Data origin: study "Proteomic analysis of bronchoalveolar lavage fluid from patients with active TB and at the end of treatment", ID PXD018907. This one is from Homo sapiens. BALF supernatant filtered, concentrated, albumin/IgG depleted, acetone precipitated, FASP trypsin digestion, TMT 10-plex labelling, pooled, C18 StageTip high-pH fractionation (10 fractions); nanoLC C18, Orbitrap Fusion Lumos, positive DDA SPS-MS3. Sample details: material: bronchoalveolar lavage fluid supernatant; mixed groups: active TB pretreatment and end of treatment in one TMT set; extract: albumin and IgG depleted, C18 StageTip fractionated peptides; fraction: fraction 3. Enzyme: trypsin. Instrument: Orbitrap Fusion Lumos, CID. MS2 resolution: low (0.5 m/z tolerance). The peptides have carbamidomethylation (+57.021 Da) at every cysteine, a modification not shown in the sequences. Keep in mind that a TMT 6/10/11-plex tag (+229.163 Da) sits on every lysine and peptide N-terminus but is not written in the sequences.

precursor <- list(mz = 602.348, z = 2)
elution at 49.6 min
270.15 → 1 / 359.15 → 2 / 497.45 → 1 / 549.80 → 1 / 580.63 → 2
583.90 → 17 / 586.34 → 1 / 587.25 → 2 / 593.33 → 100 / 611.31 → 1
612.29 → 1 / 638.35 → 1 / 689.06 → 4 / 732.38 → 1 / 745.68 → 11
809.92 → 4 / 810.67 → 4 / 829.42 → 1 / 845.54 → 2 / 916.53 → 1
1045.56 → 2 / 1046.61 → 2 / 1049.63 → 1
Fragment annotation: y2-H2O at 270.15, b1 at 359.15, y6-H2O at 586.34, y6-NH3 at 587.25, p-H2O²⁺ at 593.33, b7 at 829.42, y9 at 845.54
Proposed sequence: ELGATGASLR
Confidence: likely, 80%
Competing matches: none found